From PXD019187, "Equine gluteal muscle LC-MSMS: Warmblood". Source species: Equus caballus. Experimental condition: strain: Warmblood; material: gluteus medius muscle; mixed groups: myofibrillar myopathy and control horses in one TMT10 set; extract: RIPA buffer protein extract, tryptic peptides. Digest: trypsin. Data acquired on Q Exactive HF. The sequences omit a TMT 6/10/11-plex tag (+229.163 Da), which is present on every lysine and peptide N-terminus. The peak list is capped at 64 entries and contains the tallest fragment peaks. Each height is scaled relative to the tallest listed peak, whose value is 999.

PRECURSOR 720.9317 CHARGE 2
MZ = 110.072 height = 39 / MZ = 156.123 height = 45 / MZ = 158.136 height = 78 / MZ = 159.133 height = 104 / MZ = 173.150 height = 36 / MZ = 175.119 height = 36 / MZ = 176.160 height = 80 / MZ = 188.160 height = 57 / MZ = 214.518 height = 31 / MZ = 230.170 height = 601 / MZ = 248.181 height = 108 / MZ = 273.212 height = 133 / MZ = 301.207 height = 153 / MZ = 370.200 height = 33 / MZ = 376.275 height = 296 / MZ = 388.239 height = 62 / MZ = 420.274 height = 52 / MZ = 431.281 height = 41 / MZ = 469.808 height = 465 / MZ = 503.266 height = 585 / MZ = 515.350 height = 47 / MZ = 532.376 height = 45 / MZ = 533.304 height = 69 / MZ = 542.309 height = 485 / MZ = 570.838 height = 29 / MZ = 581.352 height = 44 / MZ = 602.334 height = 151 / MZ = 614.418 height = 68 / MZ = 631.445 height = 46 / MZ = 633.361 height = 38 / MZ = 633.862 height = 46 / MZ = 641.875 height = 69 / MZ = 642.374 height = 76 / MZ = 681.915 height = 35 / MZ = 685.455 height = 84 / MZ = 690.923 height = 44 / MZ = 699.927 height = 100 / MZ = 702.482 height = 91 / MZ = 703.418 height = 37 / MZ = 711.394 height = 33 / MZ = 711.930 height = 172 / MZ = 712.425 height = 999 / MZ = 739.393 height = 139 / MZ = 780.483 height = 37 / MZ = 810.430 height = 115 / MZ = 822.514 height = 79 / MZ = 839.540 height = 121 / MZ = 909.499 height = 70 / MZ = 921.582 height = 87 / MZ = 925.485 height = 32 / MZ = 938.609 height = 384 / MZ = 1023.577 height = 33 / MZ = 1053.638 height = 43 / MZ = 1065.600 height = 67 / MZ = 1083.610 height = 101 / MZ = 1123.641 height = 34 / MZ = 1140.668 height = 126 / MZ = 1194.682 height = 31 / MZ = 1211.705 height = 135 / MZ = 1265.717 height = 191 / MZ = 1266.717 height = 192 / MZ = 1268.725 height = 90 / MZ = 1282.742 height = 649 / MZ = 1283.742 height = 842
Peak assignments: y1+ at 376.275, y2+ at 532.376, y3+ at 631.445, y4+ at 702.482, y5+ at 839.540, y5++ at 420.274, y6+ at 938.609, y6++ at 469.808, y7+ at 1053.638, y8+ at 1140.668, y8++ at 570.838, b1+ at 301.207, b2+ at 388.239, b3+ at 503.266, b4+ at 602.334, b5+ at 739.393, b5++ at 370.200, b6+ at 810.430, b7+ at 909.499, b8+ at 1065.600, b8++ at 533.304, y2-NH3+ at 515.350, y3-NH3+ at 614.418, y4-NH3+ at 685.455, y5-NH3+ at 822.514, y6-NH3+ at 921.582, y8-NH3+ at 1123.641, a1+ at 273.212, a5+ at 711.394, precursor-H2O++ at 711.930, precursor-NH3++ at 712.425, imm. H at 110.072, intact tag at 230.170
Interpretation: ASDVHAVRK, confident
PTMs: only the fixed ones | Chemical formula: C57[13C]8H111N17[15N]2O17 | Mass error: -8.7 ppm | Share of listed intensity explained: 58% | Cleavages seen: 8 of 8 | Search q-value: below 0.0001 | Source protein: Pyruvate kinase (PKM, A0A3Q2I196) | Protein positions: 314-322 | Organism: Equus caballus | Residues whose order the peaks leave open: none